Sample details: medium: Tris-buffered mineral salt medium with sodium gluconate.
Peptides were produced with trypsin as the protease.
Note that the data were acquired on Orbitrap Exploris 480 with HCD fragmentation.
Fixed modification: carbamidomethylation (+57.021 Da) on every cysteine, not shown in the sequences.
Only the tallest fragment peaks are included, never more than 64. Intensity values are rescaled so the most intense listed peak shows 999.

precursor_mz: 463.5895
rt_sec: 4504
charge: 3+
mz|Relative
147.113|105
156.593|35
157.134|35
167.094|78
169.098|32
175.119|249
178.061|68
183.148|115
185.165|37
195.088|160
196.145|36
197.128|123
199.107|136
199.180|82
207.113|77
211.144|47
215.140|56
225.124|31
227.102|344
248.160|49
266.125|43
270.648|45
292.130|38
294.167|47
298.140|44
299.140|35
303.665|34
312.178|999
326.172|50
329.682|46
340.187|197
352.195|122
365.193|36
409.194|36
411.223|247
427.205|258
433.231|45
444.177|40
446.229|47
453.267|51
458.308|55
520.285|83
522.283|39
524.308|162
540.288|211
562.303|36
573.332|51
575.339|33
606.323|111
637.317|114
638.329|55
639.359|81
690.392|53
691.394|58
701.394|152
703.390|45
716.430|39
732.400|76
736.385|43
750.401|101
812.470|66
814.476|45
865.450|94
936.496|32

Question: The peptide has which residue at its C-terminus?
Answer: R, that is, arginine.

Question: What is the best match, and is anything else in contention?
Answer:
* IPEIAPEVLN[+0.9840]HR: 0.99

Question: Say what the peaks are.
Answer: {"y_2++": 156.59, "internal AP": 169.10, "y_1": 175.12, "a_2": 183.15, "internal PE-CO": 199.11, "b_2": 211.14, "internal PE": 227.10, "y_4++": 270.65, "y_2-H2O": 294.17, "internal APE": 298.14, "y_2": 312.18, "internal PEV": 326.17, "b_3": 340.19, "y_3-H2O": 409.19, "internal PEIA": 411.22, "y_3": 427.21, "y_7++": 433.23, "b_4": 453.27, "b_5": 524.31, "y_4": 540.29, "internal PEIAPE": 637.32, "y_5": 639.36, "b_7-H2O": 732.40, "b_7": 750.40, "y_7": 865.45, "y_8": 936.50}